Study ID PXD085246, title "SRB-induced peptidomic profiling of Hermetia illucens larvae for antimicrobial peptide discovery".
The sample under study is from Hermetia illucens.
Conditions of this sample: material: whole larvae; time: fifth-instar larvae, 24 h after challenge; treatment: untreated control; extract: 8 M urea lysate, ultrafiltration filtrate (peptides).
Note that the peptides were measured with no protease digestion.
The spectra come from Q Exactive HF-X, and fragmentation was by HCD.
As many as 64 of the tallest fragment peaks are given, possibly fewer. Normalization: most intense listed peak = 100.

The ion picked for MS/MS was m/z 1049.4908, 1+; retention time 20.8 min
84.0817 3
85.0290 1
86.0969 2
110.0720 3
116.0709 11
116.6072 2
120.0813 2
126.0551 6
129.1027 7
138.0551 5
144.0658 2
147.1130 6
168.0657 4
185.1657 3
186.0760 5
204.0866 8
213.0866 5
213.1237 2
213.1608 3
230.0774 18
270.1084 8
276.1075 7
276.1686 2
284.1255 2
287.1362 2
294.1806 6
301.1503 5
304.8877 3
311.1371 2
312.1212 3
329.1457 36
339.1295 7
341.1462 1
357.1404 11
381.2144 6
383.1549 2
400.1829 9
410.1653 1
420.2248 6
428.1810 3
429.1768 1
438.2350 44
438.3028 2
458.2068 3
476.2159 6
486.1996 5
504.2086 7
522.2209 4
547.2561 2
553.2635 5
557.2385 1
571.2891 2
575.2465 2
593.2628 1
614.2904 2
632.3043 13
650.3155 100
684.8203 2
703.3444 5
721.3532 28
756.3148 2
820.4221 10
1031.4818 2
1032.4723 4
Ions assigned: 147.1130 [y1 +K], 294.1806 [y2 +F], 381.2144 [y3 +S], 438.2350 [y4 +G], 553.2635 [y5 +D], 650.3155 [y6 +P], 721.3532 [y7 +A], 820.4221 [y8 +V], 230.0774 [b2 +ND], 329.1457 [b3 +V], 400.1829 [b4 +A], 756.3148 [b8], 129.1027 [y1-H2O], 276.1686 [y2-H2O], 420.2248 [y4-H2O], 632.3043 [y6-H2O], 703.3444 [y7-H2O], 301.1503 [a3], 1031.4818 [p-H2O], 1032.4723 [p-NH3], 213.0866 [internal-PD], 270.1084 [internal-PDG], 284.1255 [internal-APD], 341.1462 [internal-APDG], 357.1404 [internal-PDGS], 504.2086 [internal-PDGSF], 84.0817 [imm(K-NH3)], 120.0813 [imm(F)]
Best match: NDVAPDGSFK [secure]
Error: +0.9 ppm | Cleavages seen: 8 of 9 | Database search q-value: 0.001 | Species: Hermetia illucens | Order not fixed by the main ion series: N1-D2